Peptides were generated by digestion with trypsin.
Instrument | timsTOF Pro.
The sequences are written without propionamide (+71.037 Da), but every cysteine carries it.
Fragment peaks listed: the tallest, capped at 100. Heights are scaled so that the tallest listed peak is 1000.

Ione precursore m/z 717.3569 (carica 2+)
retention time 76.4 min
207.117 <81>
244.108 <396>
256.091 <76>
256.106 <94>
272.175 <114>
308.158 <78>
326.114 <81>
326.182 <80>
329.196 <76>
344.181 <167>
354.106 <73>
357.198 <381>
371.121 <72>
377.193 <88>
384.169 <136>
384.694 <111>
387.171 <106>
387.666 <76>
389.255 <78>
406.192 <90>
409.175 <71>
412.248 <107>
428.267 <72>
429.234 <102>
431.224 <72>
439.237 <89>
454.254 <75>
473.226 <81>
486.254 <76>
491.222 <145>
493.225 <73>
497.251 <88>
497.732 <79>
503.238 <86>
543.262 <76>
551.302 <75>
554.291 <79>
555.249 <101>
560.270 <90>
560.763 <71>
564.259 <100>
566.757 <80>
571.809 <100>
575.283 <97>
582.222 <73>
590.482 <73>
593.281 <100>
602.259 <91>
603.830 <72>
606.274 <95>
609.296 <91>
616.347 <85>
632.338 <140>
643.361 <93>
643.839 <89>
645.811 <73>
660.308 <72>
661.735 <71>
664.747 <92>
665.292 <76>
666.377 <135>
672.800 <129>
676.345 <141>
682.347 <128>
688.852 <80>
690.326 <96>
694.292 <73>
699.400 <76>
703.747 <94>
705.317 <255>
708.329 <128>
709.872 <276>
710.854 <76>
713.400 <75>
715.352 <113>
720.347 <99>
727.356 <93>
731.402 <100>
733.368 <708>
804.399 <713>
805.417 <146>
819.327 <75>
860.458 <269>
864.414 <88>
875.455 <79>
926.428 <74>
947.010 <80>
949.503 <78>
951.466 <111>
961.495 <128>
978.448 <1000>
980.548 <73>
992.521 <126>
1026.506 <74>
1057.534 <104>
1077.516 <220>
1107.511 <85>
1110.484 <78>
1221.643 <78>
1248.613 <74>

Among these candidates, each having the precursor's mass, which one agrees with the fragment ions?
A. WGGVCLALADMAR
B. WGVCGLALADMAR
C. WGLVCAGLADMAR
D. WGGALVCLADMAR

WGLVCAGLADMAR, choice C. The b and y ions that match come to 5 for A, 5 for B, 8 for C and 4 for D.

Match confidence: high, 99%
Peak assignments:
mz,ion
244.108,b2
329.196,a3
357.198,b3
377.193,y3
676.345,y6
715.352,y7-H2O
733.368,y7
804.399,y8
978.448,y9
1077.516,y10